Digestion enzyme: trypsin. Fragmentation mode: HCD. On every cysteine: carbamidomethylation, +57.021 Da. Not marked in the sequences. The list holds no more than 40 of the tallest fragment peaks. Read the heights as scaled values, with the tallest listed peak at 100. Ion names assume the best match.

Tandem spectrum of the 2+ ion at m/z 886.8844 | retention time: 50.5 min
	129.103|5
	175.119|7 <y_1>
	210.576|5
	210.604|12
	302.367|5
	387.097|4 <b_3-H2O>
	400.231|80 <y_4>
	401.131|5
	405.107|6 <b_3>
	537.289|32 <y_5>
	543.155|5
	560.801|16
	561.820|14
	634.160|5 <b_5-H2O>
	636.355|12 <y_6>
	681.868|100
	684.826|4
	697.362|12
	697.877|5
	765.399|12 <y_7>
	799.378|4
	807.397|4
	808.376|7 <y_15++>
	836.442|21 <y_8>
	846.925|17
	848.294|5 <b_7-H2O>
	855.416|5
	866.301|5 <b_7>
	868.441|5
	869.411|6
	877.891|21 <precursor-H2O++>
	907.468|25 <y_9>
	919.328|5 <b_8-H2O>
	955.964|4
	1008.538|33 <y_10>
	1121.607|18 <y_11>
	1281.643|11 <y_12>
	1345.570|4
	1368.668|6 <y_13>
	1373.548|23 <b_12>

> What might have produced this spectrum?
{"[+42.0106]-DSCSCLTAAEVHPAGR": "confident"}

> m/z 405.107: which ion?
m/z 405.107 represents b_3, namely the first 3 residues (DSC), charge 1+.